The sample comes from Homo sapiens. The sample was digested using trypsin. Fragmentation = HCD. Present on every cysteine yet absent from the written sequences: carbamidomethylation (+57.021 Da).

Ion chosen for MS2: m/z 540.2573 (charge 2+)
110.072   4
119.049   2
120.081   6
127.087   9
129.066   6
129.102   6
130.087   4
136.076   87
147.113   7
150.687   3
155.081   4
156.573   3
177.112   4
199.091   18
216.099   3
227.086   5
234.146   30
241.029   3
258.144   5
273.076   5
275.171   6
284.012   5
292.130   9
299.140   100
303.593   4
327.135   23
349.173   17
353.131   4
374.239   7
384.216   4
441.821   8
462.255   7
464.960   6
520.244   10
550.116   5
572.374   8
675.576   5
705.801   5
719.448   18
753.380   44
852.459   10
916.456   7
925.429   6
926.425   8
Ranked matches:
#1 YYYQLN[Deamidated]SK | 99%
Calculated mass: 1078.4971 Da
Share of listed intensity explained: 64%
Bonds covered: 5 of 7
Source protein: E3 SUMO-protein ligase CBX4 (CBX4, O00257)
Protein positions: 150-157
Residues the ladder does not order: Y3-Q4
Matched peaks: y1 +K 147.113 | y2 +S 234.146 | y3 +N[Deamidated] 349.173 | y4 +L 462.255 | y6 +YQ 753.380 | b2 +YY 327.135 | y1-18 129.102 | y1-17 130.087 | a2 299.140 | int(YQ) 292.130 | int(YQLN[Deamidated]) 520.244 | Y immonium 136.076